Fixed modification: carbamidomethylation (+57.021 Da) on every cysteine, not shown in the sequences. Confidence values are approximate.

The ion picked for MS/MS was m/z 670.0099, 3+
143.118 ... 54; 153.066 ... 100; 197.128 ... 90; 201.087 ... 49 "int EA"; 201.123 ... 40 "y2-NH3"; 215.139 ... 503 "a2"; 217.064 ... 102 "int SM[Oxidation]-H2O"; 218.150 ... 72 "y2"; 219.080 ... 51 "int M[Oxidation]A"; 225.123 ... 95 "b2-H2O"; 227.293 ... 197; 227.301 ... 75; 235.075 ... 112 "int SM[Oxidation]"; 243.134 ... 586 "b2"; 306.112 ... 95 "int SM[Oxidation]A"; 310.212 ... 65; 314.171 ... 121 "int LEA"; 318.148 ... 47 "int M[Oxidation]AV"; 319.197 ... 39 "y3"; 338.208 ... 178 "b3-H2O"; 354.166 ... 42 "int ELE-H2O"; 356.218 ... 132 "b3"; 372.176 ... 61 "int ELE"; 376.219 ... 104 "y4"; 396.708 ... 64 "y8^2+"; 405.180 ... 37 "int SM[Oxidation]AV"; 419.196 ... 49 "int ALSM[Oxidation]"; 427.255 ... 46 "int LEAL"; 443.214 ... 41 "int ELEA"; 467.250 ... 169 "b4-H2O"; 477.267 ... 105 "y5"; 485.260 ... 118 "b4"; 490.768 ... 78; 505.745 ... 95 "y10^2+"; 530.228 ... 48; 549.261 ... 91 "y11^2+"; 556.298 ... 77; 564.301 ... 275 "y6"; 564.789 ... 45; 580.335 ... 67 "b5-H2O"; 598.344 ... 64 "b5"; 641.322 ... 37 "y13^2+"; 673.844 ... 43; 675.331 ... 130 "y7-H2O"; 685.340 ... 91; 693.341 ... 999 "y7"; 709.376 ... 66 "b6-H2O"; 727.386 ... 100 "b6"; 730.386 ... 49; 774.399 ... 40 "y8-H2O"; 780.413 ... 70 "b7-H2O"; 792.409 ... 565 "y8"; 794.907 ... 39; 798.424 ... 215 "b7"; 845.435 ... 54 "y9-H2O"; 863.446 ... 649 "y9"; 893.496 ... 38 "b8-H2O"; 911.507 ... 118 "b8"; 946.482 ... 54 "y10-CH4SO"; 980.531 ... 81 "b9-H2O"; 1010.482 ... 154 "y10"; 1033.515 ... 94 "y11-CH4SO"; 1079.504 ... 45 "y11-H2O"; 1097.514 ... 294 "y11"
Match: ELLELEALSM[Oxidation]AVESTGTAK, probability 0.99
Elemental formula: C85H146N20O33S
Error: -0.2 ppm
Matched intensity: 88%
Species: Homo sapiens
Neutral mass: 2007.008 Da
Order taken from the database: E1-L2, A18-K19

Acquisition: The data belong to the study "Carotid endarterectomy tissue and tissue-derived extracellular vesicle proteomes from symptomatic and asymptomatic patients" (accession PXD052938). Taxon: Homo sapiens. The proteins had been digested by trypsin. Fragment spectra were generated by HCD and measured on Orbitrap Exploris 480.